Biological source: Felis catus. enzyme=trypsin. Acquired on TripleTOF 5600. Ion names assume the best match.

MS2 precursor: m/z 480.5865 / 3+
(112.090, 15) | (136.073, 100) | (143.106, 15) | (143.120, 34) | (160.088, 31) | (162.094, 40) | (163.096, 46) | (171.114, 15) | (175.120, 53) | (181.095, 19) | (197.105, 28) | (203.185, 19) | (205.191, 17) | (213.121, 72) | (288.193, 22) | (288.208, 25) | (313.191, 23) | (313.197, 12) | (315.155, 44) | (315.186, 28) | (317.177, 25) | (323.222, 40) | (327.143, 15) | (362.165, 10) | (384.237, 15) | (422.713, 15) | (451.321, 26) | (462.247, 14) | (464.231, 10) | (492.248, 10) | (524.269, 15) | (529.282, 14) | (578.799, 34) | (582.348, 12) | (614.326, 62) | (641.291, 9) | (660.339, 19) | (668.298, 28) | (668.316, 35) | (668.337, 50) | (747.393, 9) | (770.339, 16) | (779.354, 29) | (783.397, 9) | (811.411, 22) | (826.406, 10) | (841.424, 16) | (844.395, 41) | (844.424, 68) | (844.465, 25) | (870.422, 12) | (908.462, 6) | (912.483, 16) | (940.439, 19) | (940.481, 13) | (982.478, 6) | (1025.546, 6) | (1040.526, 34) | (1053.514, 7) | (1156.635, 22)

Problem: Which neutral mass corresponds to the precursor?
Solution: The m/z less the proton mass (1.00728), all multiplied by 3, is 1438.738 Da.

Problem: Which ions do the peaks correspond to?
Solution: 175.120: y1 | 288.208: y2 | 660.339: y5 | 844.424: y7 | 422.713: y7 2+ | 529.282: y9 2+ | 578.799: y10 2+ | 614.326: y11 2+ | 213.121: b2 | 826.406: y7-H2O | 492.248: y8-NH3 2+ | 1040.526: y9-NH3 | 313.197: int(VGR) | 384.237: int(AVGR)

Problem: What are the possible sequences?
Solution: [+42.0106]-AVAVGRPSNEELR 99%

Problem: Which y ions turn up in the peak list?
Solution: y1, y2, y5, y7, y9, y10 and y11.

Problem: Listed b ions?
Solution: b2.

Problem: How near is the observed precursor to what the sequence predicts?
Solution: Calculation gives m/z 480.5916, hence an error of -10.5 ppm.

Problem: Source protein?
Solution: Septin (SEPTIN11, A0ABI8A103), residues 2 to 14.